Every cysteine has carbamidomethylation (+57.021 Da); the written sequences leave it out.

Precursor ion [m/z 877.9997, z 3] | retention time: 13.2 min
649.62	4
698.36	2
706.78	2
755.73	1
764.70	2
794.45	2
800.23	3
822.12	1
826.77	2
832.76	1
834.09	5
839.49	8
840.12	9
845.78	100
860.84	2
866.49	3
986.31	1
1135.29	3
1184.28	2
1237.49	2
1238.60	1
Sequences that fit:
1. HQGHSDDDDDDGVS[+79.9663]TEHGHQAHR 40%
2. HQGHSDDDDDDGVST[+79.9663]EHGHQAHR 10%
3. other 50%
Neutral mass: 2630.977 Da
Fragment ions for the leading candidate:
649.62 y12-H3PO4++
698.36 y12++
845.78 prec-H3PO4+++
1135.29 y21-H3PO4++
1237.49 b11
1238.60 b11 isotope

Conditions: Sample from Mus musculus. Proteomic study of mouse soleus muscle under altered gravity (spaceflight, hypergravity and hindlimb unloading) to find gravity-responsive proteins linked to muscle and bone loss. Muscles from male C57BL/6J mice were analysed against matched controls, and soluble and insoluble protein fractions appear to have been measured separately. The sample: strain: C57BL/6J; material: soleus muscle; treatment: hindlimb unloading. The peptides come from proteins digested with trypsin. The instrument used was LTQ Orbitrap Elite. Fragment m/z values are accurate only to about 0.5.